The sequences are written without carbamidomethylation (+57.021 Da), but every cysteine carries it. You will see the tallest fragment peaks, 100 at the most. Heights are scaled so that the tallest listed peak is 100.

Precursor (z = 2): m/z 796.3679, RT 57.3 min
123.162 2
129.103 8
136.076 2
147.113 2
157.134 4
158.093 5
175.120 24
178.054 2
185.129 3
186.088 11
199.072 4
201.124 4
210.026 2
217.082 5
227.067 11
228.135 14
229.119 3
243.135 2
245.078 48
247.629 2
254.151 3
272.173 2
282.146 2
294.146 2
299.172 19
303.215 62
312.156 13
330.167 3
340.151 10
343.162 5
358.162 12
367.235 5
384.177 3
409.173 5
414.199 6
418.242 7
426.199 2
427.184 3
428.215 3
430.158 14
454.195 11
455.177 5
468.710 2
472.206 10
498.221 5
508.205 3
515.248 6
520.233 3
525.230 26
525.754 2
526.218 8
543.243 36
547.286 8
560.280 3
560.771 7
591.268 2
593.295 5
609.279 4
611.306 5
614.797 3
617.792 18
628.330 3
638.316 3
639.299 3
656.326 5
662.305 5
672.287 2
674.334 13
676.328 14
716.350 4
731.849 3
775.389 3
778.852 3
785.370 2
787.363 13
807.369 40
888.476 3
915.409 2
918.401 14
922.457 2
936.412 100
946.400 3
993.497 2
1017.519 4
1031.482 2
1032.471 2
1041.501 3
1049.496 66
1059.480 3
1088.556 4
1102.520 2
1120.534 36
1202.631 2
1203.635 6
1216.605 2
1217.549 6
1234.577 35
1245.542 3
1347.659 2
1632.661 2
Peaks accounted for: y_1 175.120, y_2 303.215, y_3 418.242, y_4 547.286, y_5 676.328, y_6 807.369, y_7 936.412, y_7++ 468.710, y_8 1049.496, y_9 1120.534, y_9++ 560.771, y_10 1234.577, y_10++ 617.792, y_11 1347.659, y_11++ 674.334, y_12++ 731.849, b_2 245.078, b_3 358.162, b_4 472.206, b_5 543.243, b_6 656.326, b_7 785.370, y_1-NH3 158.093, y_7-H2O 918.401, y_8-H2O 1031.482, y_8-NH3 1032.471, y_9-H2O 1102.520, y_10-NH3 1217.549, y_10-NH3++ 609.279, b_2-H2O 227.067, b_3-H2O 340.151, b_4-H2O 454.195, b_4-NH3 455.177, b_5-H2O 525.230, b_5-NH3 526.218, b_6-H2O 638.316, b_6-NH3 639.299, a_2 217.082, a_3 330.167, a_5 515.248, a_6 628.330, p-H2O++ 787.363, int(AI-CO) 157.134, int(AI) 185.129, int(NA) 186.088, int(DI-CO) 201.124, int(IN) 228.135, int(DI) 229.119, int(IE) 243.135, int(INA) 299.172, int(DIN) 343.162, int(DINA) 414.199, int(NAIE) 428.215
Best candidate: EDINAIEMEEDKR
Confidence: high
PTMs: none
Precursor mass error: +1.1 ppm
Matched intensity: 82%
From protein: RNA-binding protein 25 (RBM25, P49756)
Protein's organism: Homo sapiens
Stretches of unproven order: none

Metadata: Species of origin: Homo sapiens. Digest: trypsin. Fragmentation: HCD; instrument: Q Exactive.